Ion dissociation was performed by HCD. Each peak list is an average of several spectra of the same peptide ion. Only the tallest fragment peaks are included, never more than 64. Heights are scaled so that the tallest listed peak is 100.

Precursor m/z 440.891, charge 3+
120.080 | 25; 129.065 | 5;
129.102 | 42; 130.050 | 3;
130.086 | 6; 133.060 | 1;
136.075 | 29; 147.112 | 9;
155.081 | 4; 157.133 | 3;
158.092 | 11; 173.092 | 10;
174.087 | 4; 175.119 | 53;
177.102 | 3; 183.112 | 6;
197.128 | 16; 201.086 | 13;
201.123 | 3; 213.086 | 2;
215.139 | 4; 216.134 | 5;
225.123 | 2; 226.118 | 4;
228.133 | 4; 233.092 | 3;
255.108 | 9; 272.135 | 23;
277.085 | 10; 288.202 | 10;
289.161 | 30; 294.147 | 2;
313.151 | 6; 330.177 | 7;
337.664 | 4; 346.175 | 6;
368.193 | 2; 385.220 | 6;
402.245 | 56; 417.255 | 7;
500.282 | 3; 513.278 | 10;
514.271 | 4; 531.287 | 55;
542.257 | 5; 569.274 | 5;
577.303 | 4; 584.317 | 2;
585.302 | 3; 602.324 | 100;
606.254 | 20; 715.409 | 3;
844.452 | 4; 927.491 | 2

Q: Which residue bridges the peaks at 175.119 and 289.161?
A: The match is asparagine (N): gap 114.042, residue mass 114.043.

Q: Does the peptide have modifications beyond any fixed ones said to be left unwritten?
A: The answer is yes: oxidation on M4.

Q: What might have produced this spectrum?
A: {"NSKM[Oxidation]EIAELNR": 0.99}

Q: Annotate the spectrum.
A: y1-NH3 at 158.092; AE-CO internal at 173.092; a2 at 174.087; y1 at 175.119; AE internal at 201.086; SK internal at 216.134; LN internal at 228.133; y2-NH3 at 272.135; M[Oxidation]E internal at 277.085; y2 at 289.161; b3-NH3 at 313.151; b3 at 330.177; y3-NH3 at 385.220; y3 at 402.245; y4-H2O at 513.278; y4 at 531.287; b5-CH4SO at 542.257; y5-H2O at 584.317; y5-NH3 at 585.302; y5 at 602.324; b5 at 606.254; y6 at 715.409; y7 at 844.452; y8-CH4SO at 927.491

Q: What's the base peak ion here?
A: Peak at m/z 602.324, assigned y5: the last 5 residues (AELNR), charge 1+.